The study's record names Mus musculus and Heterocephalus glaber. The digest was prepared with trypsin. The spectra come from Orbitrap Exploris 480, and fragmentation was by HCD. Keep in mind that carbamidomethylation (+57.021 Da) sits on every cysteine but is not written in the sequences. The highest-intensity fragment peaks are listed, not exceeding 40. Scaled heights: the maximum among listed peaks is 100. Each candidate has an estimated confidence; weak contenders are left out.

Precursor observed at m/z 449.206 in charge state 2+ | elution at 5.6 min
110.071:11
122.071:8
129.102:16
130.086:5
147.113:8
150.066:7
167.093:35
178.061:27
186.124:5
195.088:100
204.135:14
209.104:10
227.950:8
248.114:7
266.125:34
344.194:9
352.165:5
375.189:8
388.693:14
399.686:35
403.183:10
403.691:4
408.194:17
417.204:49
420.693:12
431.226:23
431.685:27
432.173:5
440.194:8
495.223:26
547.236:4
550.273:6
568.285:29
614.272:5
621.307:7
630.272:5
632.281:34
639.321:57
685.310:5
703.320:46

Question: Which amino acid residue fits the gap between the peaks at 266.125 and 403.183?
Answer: With a residue mass of 137.059, histidine (H) matches the gap of 137.058.

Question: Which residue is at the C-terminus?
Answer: K, lysine.

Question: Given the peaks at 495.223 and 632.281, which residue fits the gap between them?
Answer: The observed gap, 137.058, agrees with the residue mass of histidine (H), 137.059.

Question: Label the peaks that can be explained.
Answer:
y1: 147.11
y2: 204.14
y4: 408.19
y5: 495.22
y5(2+): 248.11
y6: 632.28
y7: 703.32
y7(2+): 352.17
y8(2+): 420.69
b2: 195.09
b3: 266.13
b4: 403.18
b6: 547.24
y1-18: 129.10
y1-17: 130.09
y2-18: 186.12
y4-64: 344.19
y5-64: 431.23
y6-64: 568.29
y6-18: 614.27
y7-64: 639.32
y7-18: 685.31
y8-64(2+): 388.69
b7-64: 630.27
a2: 167.09
a4: 375.19
prec-64(2+): 417.20
prec-18(2+): 440.19
int. HA: 209.10
Imm-H: 110.07

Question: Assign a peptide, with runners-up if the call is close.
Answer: GHAHSGM(+15.99)GK
Estimated probability: 99%